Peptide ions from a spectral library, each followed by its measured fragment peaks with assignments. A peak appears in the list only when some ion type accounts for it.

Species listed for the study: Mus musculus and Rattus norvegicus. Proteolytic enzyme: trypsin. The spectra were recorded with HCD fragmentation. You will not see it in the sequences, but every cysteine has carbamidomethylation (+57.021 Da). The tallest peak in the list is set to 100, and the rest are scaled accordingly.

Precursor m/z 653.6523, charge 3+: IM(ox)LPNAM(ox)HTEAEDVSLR
110.072, 19 "imm. H"; 173.129, 8 "SL-28 internal"; 175.120, 26 "y1"; 197.129, 29 "b2-64"; 201.124, 9 "SL internal"
212.103, 12 "PN internal"; 233.133, 24 "a2"; 261.128, 100 "b2"; 283.141, 15 "PNA internal"; 374.212, 14 "b3"
375.235, 8 "y3"; 430.177, 9 "PNAM(ox) internal"; 474.307, 39 "y4"; 589.336, 11 "y5"; 718.376, 13 "y6"
744.844, 9 "y13^2"; 745.345, 10 "y13^2+i"; 761.370, 49 "y14-64^2"; 784.365, 14 "y14-18^2"; 784.863, 16 "y14-17^2"
789.410, 23 "y7"; 793.370, 69 "y14^2"; 817.915, 23 "y15-64^2"; 849.910, 22 "y15^2"; 850.414, 32 "y15^2+i"
918.452, 24 "y8"; 1019.503, 33 "y9"; 1156.562, 22 "y10"
Estimated probability: 99%

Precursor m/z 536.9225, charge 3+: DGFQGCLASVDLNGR
101.072, 6 "imm. Q"; 120.082, 85 "imm. F"; 133.043, 8 "imm. C(cam)"; 158.093, 8 "y1-17"; 159.113, 22 "SV-28 internal"
175.120, 16 "y1"; 187.108, 7 "SV internal"; 201.125, 8 "DL-28 internal"; 218.060, 12 "GC internal"; 229.119, 6 "DL internal"
276.133, 6 "FQ internal"; 320.125, 8 "b3"; 329.156, 8 "y3-17"; 346.118, 5 "QGC internal"; 346.185, 20 "y3"
448.182, 6 "b4"; 459.204, 6 "QGCL internal"; 459.268, 57 "y4"; 505.206, 6 "b5"; 574.299, 100 "y5"
665.237, 8 "b6"; 673.363, 28 "y6"; 760.399, 58 "y7"; 778.315, 5 "b7"; 813.419, 8 "y8-18"
831.441, 22 "y8"
Estimated probability: 99%